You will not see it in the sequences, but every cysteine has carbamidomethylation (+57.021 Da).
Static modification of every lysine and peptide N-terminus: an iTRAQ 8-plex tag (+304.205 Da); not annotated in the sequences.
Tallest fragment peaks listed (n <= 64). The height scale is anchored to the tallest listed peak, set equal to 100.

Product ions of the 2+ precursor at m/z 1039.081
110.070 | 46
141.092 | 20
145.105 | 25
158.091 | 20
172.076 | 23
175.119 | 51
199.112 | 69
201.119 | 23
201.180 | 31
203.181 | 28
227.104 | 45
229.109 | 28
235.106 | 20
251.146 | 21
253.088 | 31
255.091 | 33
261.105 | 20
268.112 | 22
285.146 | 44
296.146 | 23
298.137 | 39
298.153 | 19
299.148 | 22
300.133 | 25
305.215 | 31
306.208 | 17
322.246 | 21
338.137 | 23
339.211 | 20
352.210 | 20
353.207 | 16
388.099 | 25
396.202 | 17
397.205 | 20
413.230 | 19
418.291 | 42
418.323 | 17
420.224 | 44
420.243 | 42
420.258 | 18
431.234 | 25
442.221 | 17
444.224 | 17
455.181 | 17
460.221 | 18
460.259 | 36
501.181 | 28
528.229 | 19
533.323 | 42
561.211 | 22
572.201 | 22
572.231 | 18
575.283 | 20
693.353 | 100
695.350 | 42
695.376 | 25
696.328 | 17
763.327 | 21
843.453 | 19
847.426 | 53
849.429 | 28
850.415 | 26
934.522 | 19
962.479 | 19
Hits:
#1 DLIEQSMLVALEQAGR (prob. 0.70)
Peaks accounted for:
m/z 158.091: y1-NH3
m/z 175.119: y1
m/z 305.215: intact tag
m/z 413.230: y8-H2O++
m/z 420.243: b1
m/z 431.234: y4
m/z 533.323: b2
m/z 843.453: y8

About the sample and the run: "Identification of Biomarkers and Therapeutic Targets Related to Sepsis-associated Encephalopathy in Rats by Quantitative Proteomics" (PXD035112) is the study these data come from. Biological source: Rattus norvegicus. The study looks for brain proteins altered in sepsis-associated encephalopathy in a rat model. Rats got cecal ligation and puncture (CLP) or sham surgery, whole brains were taken 24 h later, and pooled brain lysates from both groups were compared by isobaric-labelled quantitative proteomics. Whole brains (3 pooled per tube) lysed in SDS buffer, reduced, alkylated, trypsin digested, iTRAQ 8-plex labelled, high-pH reversed-phase fractionated into 12 fractions, nano-LC C18 with data-dependent acquisition on a TripleTOF 5600. Experimental condition: strain: Sprague-Dawley; material: whole brain tissue; time: 24 h after surgery; mixed groups: cecal ligation and puncture sepsis and sham surgery. The proteins were cleaved with trypsin. What were the spectra measured on? TripleTOF 5600.